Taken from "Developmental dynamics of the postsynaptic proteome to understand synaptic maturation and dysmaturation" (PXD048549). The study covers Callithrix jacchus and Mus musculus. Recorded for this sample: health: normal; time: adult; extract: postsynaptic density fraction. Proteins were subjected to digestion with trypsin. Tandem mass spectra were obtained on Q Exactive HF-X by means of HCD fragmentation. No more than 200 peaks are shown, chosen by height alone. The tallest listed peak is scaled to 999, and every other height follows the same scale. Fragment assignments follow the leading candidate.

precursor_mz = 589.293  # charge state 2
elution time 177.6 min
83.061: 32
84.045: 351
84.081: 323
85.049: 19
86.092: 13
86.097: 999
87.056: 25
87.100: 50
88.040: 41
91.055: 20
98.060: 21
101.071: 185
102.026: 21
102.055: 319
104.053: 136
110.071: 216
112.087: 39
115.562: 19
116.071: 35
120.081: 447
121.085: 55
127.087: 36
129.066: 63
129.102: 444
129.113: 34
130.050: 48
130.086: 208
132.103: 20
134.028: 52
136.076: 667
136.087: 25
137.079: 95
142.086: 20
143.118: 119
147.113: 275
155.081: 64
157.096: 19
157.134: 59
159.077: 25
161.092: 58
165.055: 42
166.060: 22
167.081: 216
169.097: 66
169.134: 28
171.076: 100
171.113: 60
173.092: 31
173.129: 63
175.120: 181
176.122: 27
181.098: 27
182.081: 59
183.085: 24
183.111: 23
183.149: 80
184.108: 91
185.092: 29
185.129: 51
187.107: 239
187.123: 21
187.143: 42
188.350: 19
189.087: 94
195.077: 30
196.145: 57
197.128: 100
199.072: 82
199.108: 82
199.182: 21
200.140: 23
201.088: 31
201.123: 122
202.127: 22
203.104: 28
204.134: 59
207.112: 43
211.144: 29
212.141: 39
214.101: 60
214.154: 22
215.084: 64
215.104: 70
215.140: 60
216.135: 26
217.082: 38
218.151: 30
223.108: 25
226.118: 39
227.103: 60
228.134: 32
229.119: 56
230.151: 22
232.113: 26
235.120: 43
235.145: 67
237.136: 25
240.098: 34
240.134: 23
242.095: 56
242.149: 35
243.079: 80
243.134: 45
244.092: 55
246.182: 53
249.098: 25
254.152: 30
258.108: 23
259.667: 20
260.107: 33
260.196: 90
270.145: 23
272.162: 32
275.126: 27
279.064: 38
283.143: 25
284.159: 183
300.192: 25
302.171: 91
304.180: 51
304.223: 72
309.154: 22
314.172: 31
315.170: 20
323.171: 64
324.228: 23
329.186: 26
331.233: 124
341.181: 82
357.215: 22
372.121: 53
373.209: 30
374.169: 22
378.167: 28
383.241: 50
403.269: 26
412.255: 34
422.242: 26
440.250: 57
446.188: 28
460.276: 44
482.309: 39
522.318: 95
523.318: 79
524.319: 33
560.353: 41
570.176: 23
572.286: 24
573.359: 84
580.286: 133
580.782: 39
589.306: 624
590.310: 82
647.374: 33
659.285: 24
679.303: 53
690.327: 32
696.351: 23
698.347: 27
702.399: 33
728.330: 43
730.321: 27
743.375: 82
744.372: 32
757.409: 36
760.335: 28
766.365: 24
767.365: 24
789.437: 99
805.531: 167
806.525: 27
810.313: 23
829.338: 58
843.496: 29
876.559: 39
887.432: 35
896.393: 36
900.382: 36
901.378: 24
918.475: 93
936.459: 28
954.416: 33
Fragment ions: 86.097 -> imm(L/I); 129.102 -> y1-H2O; 84.045 -> imm(E-H2O); 84.081 -> imm(K-NH3); 102.055 -> imm(E); 147.113 -> y1; 130.086 -> y1-NH3; 101.071 -> a1; 104.053 -> imm(M); 580.286 -> p-H2O^2; 331.233 -> y3; 789.437 -> y7; 918.475 -> y8; 260.196 -> y2; 573.359 -> y5; 243.079 -> b2-NH3; 829.338 -> b7-H2O; 242.095 -> b2-H2O; 372.121 -> b3-NH3; 87.100 -> imm(L/I)+i; 460.276 -> y4; 580.782 -> p-H2O^2+i; 900.382 -> b8-H2O; 260.107 -> b2; 702.399 -> y6; 314.172 -> int. LEA; 232.113 -> a2; 901.378 -> b8-H2O+i; 85.049 -> imm(E-H2O)+i
Rank 1: QMESELEALK - secure, 99%
Modifications: none
Monoisotopic mass: 1176.5696 Da
Intensity explained: 33%
Bond coverage: 8 of 9
Source protein: Serine/threonine-protein kinase MRCK beta (CDC42BPB, A0A8I3WDP2)
Protein positions: 656-665
Taxon: Callithrix jacchus